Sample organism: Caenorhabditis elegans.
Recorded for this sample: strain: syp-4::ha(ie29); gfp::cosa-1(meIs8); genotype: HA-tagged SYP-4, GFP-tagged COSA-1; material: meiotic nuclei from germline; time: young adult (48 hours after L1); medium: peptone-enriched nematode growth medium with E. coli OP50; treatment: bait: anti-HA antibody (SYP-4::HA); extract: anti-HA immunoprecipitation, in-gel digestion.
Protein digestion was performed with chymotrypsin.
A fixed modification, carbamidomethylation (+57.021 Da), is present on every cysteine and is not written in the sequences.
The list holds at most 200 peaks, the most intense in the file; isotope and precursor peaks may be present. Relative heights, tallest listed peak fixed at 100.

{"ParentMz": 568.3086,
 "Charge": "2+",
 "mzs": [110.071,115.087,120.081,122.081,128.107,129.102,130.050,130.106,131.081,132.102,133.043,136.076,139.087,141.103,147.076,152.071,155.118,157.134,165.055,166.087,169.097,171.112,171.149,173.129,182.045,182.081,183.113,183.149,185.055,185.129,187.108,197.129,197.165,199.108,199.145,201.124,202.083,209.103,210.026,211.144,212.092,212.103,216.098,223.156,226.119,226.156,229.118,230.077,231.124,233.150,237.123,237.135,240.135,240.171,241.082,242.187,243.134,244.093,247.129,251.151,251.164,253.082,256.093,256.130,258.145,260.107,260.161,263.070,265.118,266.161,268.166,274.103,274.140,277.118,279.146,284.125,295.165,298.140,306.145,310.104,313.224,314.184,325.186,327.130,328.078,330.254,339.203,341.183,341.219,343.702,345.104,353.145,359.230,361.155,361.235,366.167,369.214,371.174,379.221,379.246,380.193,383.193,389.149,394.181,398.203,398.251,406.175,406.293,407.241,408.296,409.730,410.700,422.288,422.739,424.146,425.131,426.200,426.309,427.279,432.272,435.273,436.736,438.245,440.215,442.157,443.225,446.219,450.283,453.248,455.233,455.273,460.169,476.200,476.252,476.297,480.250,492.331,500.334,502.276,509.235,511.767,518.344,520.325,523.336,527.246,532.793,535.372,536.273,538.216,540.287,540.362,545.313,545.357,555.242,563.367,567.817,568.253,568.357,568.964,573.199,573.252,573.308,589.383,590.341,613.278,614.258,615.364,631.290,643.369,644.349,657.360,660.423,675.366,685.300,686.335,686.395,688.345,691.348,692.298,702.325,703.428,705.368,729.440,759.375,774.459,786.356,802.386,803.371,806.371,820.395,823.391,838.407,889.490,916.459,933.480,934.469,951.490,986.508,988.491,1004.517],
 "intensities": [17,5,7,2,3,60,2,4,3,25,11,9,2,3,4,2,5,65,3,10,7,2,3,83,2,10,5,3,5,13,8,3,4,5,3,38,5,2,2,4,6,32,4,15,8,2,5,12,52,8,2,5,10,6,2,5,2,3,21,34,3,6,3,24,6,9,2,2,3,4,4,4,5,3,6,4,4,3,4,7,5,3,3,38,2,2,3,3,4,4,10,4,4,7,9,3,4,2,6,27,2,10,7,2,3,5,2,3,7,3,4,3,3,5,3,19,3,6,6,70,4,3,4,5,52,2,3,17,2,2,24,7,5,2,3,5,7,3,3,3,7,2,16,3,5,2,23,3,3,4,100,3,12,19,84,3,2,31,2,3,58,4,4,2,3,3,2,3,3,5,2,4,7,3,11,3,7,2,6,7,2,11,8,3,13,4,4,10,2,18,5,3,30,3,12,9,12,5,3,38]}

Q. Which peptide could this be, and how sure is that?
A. ALKHLPNDDL
Conf.: 0.99
Next best: none close

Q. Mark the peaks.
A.
b5 563.367
b4-H2O 432.272
a2 157.134
y5 573.252
int. PNDD 442.157
int. PND 327.130
b9 1004.517
b8 889.490
int. LKH 379.246
y1 132.102
a5 535.372
y2 247.129
y5-H2O 555.242
b4 450.283
Imm-H 110.071
b2 185.129
b7 774.459
b5-H2O 545.357
y8 951.490
y8-H2O 933.480
y6 686.335
int. NDD 345.104
y8-NH3 934.469
int. LKHL 492.331
b7-NH3++ 379.221
y2-H2O 229.118
b9-H2O 986.508
y7 823.391
b3 313.224
y4 476.200
int. LPND 440.215
b6 660.423
a4 422.288
int. KHLP 476.297
b8-NH3++ 436.736
int. LPN 325.186
y9++ 532.793
y7-NH3 806.371
y8++ 476.252

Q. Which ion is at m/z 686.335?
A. Identity of m/z 686.335: y6 - the last 6 residues (LPNDDL), charge 1+.

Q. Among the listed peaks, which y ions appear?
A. y1, y2, y4, y5, y6, y7, y8 and y9.

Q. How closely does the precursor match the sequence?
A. Taking 568.3089 as the calculated m/z, the error equals -0.6 ppm.

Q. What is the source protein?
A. Probable citrate synthase, mitochondrial (cts-1, P34575), residues 366 to 375.